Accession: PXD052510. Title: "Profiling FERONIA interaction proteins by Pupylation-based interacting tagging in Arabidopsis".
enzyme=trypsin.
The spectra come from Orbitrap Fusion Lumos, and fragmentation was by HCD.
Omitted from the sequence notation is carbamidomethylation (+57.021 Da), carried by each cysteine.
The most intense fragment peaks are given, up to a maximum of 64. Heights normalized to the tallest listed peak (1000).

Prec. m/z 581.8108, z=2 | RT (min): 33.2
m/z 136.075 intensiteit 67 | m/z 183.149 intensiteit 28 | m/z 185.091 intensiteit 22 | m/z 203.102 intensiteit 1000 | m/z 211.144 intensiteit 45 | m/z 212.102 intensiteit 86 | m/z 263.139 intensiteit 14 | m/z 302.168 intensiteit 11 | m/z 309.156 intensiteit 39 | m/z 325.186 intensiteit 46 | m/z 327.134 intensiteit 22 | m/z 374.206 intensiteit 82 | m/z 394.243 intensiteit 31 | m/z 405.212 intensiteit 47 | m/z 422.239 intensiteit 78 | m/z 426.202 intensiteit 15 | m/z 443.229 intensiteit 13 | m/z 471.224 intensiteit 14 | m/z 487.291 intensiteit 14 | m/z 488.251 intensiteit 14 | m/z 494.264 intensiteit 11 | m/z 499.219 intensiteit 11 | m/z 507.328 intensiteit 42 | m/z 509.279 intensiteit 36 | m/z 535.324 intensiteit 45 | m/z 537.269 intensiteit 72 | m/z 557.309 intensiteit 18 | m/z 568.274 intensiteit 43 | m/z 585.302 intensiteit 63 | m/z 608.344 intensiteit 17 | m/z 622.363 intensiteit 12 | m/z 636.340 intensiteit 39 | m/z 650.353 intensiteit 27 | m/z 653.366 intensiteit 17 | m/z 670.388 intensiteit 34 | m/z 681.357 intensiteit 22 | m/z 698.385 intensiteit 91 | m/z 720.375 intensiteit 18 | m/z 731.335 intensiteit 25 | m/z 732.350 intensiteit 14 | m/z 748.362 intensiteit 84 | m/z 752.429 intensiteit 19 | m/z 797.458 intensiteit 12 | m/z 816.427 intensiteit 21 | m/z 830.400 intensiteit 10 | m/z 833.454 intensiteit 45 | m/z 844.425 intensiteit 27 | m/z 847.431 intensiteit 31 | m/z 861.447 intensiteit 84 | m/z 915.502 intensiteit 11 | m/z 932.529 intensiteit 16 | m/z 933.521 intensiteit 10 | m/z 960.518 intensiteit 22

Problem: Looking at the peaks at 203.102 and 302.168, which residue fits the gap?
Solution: Delta = 99.066; match: valine (V) (residue mass 99.068).

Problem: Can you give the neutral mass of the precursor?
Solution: Result 1161.607 Da; calc: (m/z − 1.00728) × 2.

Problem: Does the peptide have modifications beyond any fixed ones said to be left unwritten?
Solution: Nope.

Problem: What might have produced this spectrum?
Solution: LPNPLYYVPS - 99%

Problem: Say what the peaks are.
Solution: imm Y at 136.075, a2 at 183.149, y2-H2O at 185.091, y2 at 203.102, b2 at 211.144, internal PN at 212.102, internal YV at 263.139, y3 at 302.168, internal PNP at 309.156, b3 at 325.186, internal YY at 327.134, internal PLY at 374.206, a4 at 394.243, b4-NH3 at 405.212, b4 at 422.239, internal YYV at 426.202, internal NPLY at 488.251, a5 at 507.328, b5 at 535.324, internal PLYY at 537.269, internal PNPLY at 585.302, internal PLYYV at 636.340, a6 at 670.388, b6-NH3 at 681.357, b6 at 698.385, internal PNPLYY at 748.362, a7 at 833.454, b7-NH3 at 844.425, b7 at 861.447, b8 at 960.518